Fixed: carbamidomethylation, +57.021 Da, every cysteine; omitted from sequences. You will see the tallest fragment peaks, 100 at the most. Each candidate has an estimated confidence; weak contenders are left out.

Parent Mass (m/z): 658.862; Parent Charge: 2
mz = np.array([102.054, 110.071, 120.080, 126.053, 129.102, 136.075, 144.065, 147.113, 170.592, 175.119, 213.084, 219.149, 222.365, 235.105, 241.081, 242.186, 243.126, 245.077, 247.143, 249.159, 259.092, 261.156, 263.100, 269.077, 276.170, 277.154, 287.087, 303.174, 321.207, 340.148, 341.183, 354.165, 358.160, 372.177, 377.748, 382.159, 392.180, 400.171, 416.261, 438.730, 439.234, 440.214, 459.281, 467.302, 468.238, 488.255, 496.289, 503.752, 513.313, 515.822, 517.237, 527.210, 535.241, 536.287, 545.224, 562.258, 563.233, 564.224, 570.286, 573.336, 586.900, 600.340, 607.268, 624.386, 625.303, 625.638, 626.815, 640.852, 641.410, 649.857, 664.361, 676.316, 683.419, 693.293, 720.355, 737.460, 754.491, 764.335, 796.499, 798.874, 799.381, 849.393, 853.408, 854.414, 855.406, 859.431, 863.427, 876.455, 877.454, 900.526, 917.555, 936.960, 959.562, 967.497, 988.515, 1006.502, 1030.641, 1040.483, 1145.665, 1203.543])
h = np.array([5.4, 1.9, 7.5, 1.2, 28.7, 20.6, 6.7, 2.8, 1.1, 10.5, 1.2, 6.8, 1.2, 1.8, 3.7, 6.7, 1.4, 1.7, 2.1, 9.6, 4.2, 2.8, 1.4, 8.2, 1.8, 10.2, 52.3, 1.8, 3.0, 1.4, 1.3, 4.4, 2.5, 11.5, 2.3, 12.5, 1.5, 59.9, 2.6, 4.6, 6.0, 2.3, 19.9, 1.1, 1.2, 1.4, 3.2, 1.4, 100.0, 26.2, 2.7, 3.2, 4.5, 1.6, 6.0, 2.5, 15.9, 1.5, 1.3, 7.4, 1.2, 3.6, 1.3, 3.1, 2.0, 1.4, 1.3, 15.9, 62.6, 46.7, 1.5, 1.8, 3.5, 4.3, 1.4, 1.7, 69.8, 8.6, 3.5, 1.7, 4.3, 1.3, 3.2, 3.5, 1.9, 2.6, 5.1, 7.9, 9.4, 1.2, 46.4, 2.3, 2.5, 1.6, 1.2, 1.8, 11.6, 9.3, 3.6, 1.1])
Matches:
* [Acetyl]-EDLYLKPIQR: confident, 99%
Modified residues: acetylation on the N-terminus
Monoisotopic mass: 1315.7136 Da
Explained intensity: 75%
Bonds covered: 9 of 9
Protein: Elongation factor 2 (EEF2, P13639)
Protein positions: 440-449
Protein's organism: Homo sapiens
Precursor neutral mass: 1315.709 Da
Ions assigned:
m/z 102.054: E immonium
m/z 136.075: Y immonium
m/z 144.065: a1
m/z 175.119: y1
m/z 242.186: internal LK
m/z 249.159: internal LY-CO
m/z 259.092: a2
m/z 269.077: b2-H2O
m/z 277.154: internal LY
m/z 287.087: b2
m/z 303.174: y2
m/z 321.207: y5(2+)
m/z 372.177: a3
m/z 377.748: y6(2+)
m/z 382.159: b3-H2O
m/z 392.180: internal DLY
m/z 400.171: b3
m/z 416.261: y3
m/z 459.281: y7(2+)
m/z 496.289: y4-NH3
m/z 513.313: y4
m/z 515.822: y8(2+)
m/z 535.241: a4
m/z 545.224: b4-H2O
m/z 563.233: b4
m/z 573.336: y9(2+)
m/z 624.386: y5-NH3
m/z 641.410: y5
m/z 649.857: precursor-H2O(2+)
m/z 676.316: b5
m/z 737.460: y6-NH3
m/z 754.491: y6
m/z 900.526: y7-NH3
m/z 917.555: y7
m/z 1030.641: y8
m/z 1145.665: y9

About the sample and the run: The sample was sourced from Homo sapiens. Proteolysis was carried out with trypsin. MS2 fragmentation method: HCD.